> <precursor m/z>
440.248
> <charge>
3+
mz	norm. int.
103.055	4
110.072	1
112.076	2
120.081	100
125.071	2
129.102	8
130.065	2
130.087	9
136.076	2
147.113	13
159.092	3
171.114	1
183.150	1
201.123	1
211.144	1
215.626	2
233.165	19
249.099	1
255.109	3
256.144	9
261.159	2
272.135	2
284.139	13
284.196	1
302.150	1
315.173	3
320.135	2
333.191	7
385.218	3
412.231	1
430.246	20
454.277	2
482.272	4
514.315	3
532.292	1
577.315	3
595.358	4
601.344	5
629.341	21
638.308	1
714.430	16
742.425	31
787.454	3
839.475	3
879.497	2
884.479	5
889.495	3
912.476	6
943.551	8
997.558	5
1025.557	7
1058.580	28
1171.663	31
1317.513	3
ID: FLDRPLFPWK [99%]
Mods: none
Calculated monoisotopic mass: 1317.7234 Da
Share of listed intensity explained: 86%
Backbone bonds with an ion: 9 of 9
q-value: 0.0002
Source protein: CAAX prenyl protease (SMACR_03088, A0A8S8ZBQ4)
Residues: 11-20
Taxon: Sordaria macrospora
Neutral mass: 1317.722 Da
Assignments: imm. F (120.081); y1-H2O (129.102); y1-NH3 (130.087); y1 (147.113); imm. W (159.092); int. PL-CO (183.150); int. PL (211.144); y3++ (215.626); a2 (233.165); int. PW-CO (256.144); b2 (261.159); int. DR (272.135); int. PW (284.139); b5++ (315.173); y2 (333.191); int. LDR (385.218); y3-H2O (412.231); y3 (430.246); int. LDRP (482.272); int. RPLF (514.315); b4 (532.292); y4 (577.315); a5 (601.344); b5 (629.341); a6 (714.430); b6 (742.425); y6 (787.454); b7 (889.495); y7 (943.551); y8 (1058.580); y9 (1171.663)

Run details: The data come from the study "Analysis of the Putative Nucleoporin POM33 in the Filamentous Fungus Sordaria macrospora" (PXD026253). Biological source: Sordaria macrospora. Sample details: material: mycelium; medium: biomalt maize medium (BMM), liquid; time: 3 days growth; extract: anti-TagRFP-T pulldown, in-gel tryptic digest. Digested with trypsin. For these measurements the instrument was Q Exactive HF. The peak lists were processed by MaxQuant, which moves fragments of known charge to their 1+ m/z.